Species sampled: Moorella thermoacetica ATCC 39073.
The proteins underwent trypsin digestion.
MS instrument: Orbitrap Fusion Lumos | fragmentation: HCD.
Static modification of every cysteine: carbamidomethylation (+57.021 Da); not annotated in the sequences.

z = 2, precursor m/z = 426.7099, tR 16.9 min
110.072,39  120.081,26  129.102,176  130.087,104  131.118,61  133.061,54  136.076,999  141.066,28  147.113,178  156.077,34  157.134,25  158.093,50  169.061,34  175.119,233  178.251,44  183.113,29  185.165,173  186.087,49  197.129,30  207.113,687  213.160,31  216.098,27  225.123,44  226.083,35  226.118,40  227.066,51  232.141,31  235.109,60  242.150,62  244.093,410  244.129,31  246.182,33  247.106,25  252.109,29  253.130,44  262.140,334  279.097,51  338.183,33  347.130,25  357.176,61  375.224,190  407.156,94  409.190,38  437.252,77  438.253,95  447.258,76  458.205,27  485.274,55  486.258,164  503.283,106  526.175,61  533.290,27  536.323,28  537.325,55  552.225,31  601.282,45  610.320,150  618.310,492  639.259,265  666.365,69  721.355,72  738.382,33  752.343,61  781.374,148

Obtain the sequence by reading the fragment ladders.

A precursor at m/z 426.7099 with charge 2+ means a neutral mass of 851.405 Da.

The y series goes from the C-terminus, and its starting value is water plus a proton (19.018):
y1 147.113: +128.095 = K
y2 262.140: +115.027 = D
y3 375.224: +113.084 = L/I
y4 503.283: +128.059 = Q
y5 618.310: +115.027 = D
y6 781.374: +163.064 = Y
From the last y ion to the whole peptide (MH+): 71.04 = A

Record: peptide AYDQIDK, matched; mass 851.402 Da, calculated. Telling L from I takes more than these masses.

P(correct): 0.99
Ion assignments: imm. Y (136.076), a_2 (207.113), y_5 (618.310), DQ internal (244.093), y_2 (262.140), y_3 (375.224), y_1 (147.113), y_1-18 (129.102), y_4-17 (486.258), y_6 (781.374), y_4 (503.283), y_1-17 (130.087), YDQ internal (407.156), QI internal (242.150), DQI internal (357.176), b_2 (235.109), y_4-18 (485.274), YD internal (279.097), y_5-17 (601.282), y_2-18 (244.129), DQ-28 internal (216.098)